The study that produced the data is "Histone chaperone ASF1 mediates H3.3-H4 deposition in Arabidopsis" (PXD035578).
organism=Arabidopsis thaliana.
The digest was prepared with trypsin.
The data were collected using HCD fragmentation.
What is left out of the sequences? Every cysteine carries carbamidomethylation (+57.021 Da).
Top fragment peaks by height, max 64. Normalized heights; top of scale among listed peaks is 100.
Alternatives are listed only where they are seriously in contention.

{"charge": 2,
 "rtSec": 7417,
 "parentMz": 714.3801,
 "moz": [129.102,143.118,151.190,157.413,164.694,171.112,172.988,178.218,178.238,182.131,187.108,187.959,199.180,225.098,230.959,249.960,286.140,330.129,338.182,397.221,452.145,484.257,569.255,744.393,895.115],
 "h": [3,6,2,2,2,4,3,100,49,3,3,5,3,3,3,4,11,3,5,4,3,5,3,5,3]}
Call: GLDVDALFISHIQ
Certainty: 80%
Peak labels:
143.118	a2
171.112	b2
286.140	b3
397.221	y3
484.257	y4
744.393	y6